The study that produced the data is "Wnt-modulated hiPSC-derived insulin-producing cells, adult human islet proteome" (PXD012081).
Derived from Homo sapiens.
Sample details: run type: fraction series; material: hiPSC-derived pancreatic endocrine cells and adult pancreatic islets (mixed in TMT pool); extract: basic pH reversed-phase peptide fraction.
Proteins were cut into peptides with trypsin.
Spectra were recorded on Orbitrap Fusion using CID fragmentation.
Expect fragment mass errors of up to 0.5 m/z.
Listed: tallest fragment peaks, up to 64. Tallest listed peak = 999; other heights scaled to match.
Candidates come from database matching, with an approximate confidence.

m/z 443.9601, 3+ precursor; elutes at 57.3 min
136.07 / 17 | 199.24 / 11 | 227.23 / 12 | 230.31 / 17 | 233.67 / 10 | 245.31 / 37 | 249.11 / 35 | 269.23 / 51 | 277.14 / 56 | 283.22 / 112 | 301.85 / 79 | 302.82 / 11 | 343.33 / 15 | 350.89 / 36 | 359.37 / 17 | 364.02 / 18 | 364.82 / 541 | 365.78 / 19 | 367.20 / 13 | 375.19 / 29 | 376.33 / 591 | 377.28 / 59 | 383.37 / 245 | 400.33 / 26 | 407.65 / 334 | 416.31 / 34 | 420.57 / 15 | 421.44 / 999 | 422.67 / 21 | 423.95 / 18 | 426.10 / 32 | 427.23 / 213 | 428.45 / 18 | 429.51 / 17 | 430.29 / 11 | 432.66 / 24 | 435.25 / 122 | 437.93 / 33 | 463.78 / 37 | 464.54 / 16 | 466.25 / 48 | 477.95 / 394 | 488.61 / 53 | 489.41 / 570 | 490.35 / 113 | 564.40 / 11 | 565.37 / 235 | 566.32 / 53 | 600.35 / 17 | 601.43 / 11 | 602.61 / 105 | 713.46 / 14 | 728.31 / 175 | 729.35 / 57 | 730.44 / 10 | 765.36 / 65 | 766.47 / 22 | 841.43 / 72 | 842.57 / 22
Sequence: [TMT6plex]-HVVYILK[TMT6plex]
Confidence in the match: weak, 50%
Not ruled out: [TMT6plex]-HVVYLLK[TMT6plex] [weak, 50%]
Neutral mass: 1328.858 Da
Fragment assignments, assuming the first: y2 2+ at 245.31; b3 2+ at 283.22; y3 2+ at 301.85; b4 2+ at 364.82; y1 at 376.33; y1 M+1 at 377.28; y4 2+ at 383.37; b5 2+ at 421.44; b2 at 466.25; b6 2+ at 477.95; y2 at 489.41; y2 M+1 at 490.35; b3 at 565.37; b3 M+1 at 566.32; y3 at 602.61; b4 at 728.31; b4 M+1 at 729.35; y4 at 765.36; y4 M+1 at 766.47; b5 at 841.43; b5 M+1 at 842.57